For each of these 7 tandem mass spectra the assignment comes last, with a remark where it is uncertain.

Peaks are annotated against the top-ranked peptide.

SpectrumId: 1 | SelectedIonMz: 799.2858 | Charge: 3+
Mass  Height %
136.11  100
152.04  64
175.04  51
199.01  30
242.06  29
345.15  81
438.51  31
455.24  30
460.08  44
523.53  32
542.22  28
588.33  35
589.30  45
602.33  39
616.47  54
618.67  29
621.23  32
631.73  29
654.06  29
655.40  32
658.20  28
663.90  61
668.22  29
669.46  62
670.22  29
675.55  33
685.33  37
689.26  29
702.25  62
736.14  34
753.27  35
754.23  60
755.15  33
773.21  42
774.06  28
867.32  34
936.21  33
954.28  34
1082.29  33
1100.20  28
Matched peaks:
175.04,y1
345.15,y3
460.08,y4
589.30,y5
655.40,y16^3
689.26,y17^3
1100.20,b10
773.21,y7-98
663.90,y11-98^2
867.32,b8-18
954.28,b9-18
685.33,b6 or y18-98^3
754.23,b7-18 or b13-18^2
Best candidate: EDSTHDSLSQES(ph)ES(ph)DEDGIR
Confidence: 75%
Also possible: EDSTHDSLS(ph)QESES(ph)DEDGIR (prob. 10%)
Protein's organism: Mus musculus

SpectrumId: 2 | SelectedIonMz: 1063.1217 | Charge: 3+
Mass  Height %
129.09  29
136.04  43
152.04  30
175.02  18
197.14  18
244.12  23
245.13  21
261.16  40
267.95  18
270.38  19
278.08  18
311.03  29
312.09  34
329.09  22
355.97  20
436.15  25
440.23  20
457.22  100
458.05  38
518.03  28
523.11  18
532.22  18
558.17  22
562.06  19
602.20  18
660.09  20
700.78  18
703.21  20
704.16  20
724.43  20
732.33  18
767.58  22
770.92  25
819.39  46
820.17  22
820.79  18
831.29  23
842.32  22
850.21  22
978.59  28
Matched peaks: -
Best candidate: no peptide assigned

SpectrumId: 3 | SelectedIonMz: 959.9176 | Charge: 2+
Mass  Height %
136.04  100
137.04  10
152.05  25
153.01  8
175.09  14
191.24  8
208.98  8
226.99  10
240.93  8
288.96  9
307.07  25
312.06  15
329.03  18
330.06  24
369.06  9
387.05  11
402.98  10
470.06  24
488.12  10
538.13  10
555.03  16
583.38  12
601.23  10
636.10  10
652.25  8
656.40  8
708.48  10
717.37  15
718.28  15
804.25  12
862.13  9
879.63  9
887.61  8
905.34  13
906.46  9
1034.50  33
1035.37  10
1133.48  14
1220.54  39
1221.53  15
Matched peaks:
175.09,y1
717.37,y7
804.25,y8
905.34,y9
1034.50,y10
1133.48,y11
1220.54,y12
718.28,y14^2
330.06,y3-17
387.05,b4-98
488.12,b5-98
601.23,b6-98
906.46,y9 M+1
1035.37,y10 M+1
1221.53,y12 M+1
Best candidate: S(ph)DSDTLSVETSPSSVATR
Confidence: 45%
Also possible: SDS(ph)DTLSVETSPSSVATR (prob. 35%); SDSDT(ph)LSVETSPSSVATR (prob. 15%)
Protein's organism: Mus musculus

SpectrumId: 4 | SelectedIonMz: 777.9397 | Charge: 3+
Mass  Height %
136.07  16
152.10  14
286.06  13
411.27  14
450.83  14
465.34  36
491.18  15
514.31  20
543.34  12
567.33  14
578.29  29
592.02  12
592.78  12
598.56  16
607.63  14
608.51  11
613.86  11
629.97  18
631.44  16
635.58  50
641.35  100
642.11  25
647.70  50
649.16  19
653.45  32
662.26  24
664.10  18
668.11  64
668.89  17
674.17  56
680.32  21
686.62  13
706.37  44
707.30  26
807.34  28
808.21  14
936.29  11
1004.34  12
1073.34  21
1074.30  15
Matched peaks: -
Best candidate: not identified

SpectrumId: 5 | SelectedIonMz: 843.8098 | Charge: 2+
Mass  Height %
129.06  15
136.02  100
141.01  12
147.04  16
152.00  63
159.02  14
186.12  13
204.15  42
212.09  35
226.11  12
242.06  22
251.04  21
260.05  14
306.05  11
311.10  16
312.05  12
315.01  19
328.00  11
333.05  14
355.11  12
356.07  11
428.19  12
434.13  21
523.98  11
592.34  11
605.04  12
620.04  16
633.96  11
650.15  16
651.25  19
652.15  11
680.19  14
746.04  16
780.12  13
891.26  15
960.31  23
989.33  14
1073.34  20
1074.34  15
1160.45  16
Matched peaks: -
Best candidate: not identified

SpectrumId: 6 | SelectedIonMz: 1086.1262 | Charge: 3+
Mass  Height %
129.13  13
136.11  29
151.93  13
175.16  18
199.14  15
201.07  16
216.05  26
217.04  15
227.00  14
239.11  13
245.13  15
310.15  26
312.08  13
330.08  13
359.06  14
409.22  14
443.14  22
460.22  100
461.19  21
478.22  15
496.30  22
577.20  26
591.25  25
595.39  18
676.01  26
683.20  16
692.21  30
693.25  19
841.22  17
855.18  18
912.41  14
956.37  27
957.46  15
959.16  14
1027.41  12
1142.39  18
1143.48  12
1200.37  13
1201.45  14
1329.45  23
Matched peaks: -
Best candidate: not identified

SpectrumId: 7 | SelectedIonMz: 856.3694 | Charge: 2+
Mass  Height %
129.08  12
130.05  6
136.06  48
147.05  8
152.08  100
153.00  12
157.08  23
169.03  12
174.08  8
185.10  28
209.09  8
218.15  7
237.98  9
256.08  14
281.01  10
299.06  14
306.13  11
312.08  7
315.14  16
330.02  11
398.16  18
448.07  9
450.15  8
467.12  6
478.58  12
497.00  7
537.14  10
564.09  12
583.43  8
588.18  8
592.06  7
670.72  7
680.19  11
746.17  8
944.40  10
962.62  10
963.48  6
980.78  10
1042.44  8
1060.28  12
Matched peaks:
147.05,y1
218.15,y2
315.14,y3
583.43,y5
680.19,y6
185.10,b2
256.08,b3
129.08,y1-18
398.16,y4-98
1060.28,y10-98
588.18,y11-98^2
237.98,b3-18
537.14,b6-17
157.08,a2
Best candidate: SPAPSNPTLS(ph)PST(ph)PAK
Confidence: 60%
Also possible: SPAPSNPT(ph)LSPST(ph)PAK (prob. 15%); SPAPSNPTLS(ph)PS(ph)TPAK (prob. 10%)
Protein's organism: Mus musculus

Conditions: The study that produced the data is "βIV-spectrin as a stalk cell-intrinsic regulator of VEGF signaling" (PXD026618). Sample organism: Mus musculus. The study asks how the cytoskeletal protein betaIV-spectrin regulates sprouting angiogenesis and VEGF receptor 2 signaling. Proteomes and phosphoproteomes of control and betaIV-spectrin knockdown (shRNA) mouse embryonic endothelial cells were compared by label-free LC-MS/MS. Spectrometer: Orbitrap Fusion Lumos. Expect fragment mass errors of up to 0.5 m/z.